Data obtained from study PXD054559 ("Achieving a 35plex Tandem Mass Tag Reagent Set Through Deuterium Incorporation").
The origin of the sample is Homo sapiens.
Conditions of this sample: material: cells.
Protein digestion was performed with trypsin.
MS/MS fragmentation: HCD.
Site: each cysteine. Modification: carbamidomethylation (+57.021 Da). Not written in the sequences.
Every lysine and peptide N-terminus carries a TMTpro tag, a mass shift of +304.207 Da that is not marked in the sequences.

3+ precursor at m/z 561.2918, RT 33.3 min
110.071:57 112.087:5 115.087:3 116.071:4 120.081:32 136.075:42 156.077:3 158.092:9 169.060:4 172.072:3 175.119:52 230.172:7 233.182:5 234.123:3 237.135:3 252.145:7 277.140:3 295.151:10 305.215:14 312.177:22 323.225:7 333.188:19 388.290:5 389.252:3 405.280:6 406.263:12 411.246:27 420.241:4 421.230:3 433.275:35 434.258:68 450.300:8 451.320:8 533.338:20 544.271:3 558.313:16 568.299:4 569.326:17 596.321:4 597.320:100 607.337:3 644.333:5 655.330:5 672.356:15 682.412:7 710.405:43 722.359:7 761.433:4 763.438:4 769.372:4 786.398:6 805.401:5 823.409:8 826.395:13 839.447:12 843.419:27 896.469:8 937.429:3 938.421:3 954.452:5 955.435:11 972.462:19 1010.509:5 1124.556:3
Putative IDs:
  EYLEGNNFVHR | firm, 99%
Elemental formula: C69[13C]7H113N19[15N]2O22
Bond coverage: 10 of 10
From protein: Tyrosine-protein kinase CSK (CSK, P41240)
Position in protein: 303-313
Stretches of unproven order: none
Annotated peaks:
110.071 57 imm. H
112.087 5 imm. R-NH3
115.087 3 none
116.071 4 none
120.081 32 imm. F
136.075 42 imm. Y
156.077 3 none
158.092 9 y1-NH3
169.060 4 none
172.072 3 int GN
175.119 52 y1
230.172 7 none
233.182 5 none
234.123 3 none
237.135 3 int VH
252.145 7 none
277.140 3 none
295.151 10 y2-NH3
305.215 14 intact tag
312.177 22 y2
323.225 7 none
333.188 19 none
388.290 5 none
389.252 3 none
405.280 6 none
406.263 12 a1
411.246 27 y3
420.241 4 none
421.230 3 none
433.275 35 none
434.258 68 b1
450.300 8 none
451.320 8 none
533.338 20 none
544.271 3 none
558.313 16 y4
568.299 4 none
569.326 17 a2
596.321 4 none
597.320 100 b2
607.337 3 none
644.333 5 none
655.330 5 y5-NH3
672.356 15 y5
682.412 7 a3
710.405 43 b3
722.359 7 none
761.433 4 none
763.438 4 none
769.372 4 y6-NH3
786.398 6 y6
805.401 5 none
823.409 8 none
826.395 13 y7-NH3
839.447 12 b4
843.419 27 y7
896.469 8 b5
937.429 3 none
938.421 3 none
954.452 5 y8-H2O
955.435 11 y8-NH3
972.462 19 y8
1010.509 5 b6
1124.556 3 b7